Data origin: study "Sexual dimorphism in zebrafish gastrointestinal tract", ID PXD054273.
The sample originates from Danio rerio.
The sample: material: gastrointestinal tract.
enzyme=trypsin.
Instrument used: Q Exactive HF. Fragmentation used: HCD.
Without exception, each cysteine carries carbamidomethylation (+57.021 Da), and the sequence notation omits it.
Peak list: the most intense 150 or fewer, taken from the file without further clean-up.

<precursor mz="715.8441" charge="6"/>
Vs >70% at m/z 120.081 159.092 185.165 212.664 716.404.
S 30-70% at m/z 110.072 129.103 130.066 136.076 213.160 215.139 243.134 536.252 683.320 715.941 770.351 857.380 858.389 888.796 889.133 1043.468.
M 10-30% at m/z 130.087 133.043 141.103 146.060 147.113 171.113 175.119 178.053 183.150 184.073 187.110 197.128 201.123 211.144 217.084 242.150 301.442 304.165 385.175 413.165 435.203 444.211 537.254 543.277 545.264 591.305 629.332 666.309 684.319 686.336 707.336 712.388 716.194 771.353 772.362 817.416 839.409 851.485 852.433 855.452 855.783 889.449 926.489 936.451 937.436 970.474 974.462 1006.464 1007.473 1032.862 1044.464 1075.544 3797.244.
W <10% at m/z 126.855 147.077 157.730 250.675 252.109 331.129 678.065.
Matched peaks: 175.119: y1; 304.165: y2; 435.203: y3; 536.252: y4; 683.320: y5; 770.351: y6; 857.380: y7; 1043.468: y8; 213.160: b2; 543.277: b5; 185.165: a2; 183.150: internal-PI-CO; 197.128: internal-IT-H2O; 211.144: internal-PI; 215.139: internal-IT; 242.150: internal-LQ; 252.109: internal-NH; 444.211: internal-LQSD; 110.072: imm(H); 120.081: imm(F); 133.043: imm(C(cam)); 136.076: imm(Y); 159.092: imm(W); 537.254: y4 isotope; 684.319: y5 isotope; 771.353: y6 isotope; 772.362: y6 2nd isotope; 858.389: y7 isotope; 1044.464: y8 isotope
First choice: VLQSDVQYCVLNHHGFITAYNTHTHTPIWSSFTMER
Estimated confidence: 90%
Modified residues: only the fixed ones | Elemental formula: C192H281N53O56S2 | Theoretical neutral mass: 4289.0211 Da | Share of listed intensity explained: 50% | Species: Danio rerio